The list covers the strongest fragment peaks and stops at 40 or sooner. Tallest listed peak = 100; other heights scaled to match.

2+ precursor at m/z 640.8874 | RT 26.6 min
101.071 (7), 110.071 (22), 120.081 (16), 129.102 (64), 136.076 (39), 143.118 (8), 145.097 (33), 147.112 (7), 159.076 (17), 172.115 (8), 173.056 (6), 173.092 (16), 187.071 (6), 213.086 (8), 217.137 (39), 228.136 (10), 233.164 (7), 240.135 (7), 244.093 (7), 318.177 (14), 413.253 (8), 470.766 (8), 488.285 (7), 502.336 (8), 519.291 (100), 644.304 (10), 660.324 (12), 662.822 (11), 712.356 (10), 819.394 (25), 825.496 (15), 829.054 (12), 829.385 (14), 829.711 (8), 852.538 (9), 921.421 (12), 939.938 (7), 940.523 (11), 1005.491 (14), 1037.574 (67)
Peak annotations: {"147.112": "y(1)", "852.538": "y(7)", "129.102": "y(1)-H2O", "110.071": "H immonium"}
Proposed sequence: IAMIHVDKLLK
Chance of being right: 60%
Runners-up: none of these, probability 40%
Measured neutral mass: 1279.760 Da
Another precursor seems to contribute: MIPDSVHLLTR [z=2] - y(4) 502.336, y(7) 825.496, y(8) 940.523, y(9) 1037.574

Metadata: The sample under study is from Akkermansia muciniphila ATCC BAA-835. For digestion, trypsin was used. Spectra from Orbitrap Exploris 480, fragmentation method HCD.